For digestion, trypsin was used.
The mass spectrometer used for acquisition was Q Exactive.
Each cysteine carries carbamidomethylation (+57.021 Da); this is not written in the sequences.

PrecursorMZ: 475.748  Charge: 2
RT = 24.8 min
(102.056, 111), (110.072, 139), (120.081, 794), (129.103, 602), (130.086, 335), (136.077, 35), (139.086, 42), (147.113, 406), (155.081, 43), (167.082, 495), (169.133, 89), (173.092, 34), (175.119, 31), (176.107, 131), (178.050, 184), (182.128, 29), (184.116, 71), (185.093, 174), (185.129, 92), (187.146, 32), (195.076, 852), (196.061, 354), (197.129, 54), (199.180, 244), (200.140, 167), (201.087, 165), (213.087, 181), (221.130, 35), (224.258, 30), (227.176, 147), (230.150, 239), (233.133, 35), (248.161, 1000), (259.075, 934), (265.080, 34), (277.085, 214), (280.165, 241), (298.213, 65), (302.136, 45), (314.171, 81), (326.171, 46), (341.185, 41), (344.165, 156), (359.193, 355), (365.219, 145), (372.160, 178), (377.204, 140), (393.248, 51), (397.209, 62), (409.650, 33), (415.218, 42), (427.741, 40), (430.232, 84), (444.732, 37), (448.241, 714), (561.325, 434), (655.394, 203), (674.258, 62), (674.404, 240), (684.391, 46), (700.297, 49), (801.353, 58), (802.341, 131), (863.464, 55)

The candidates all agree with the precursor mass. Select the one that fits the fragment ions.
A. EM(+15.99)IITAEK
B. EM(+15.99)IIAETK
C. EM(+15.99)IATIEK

Option B.

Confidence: firm
Identified fragments:
a1+ 102.056
y1-H2O+ 129.103
y1-NH3+ 130.086
y1+ 147.113
AE-CO internal 173.092
IA internal 185.129
II-CO internal 199.180
AE internal 201.087
b2-CH4SO+ 213.087
II internal 227.176
y2-H2O+ 230.150
y2+ 248.161
b2-H2O+ 259.075
b2+ 277.085
IIA internal 298.213
AET internal 302.136
IAE internal 314.171
b3-CH4SO+ 326.171
y3-H2O+ 359.193
b3-H2O+ 372.160
y3+ 377.204
IAET internal 415.218
y4-H2O+ 430.232
y4+ 448.241
y5+ 561.325
y6+ 674.404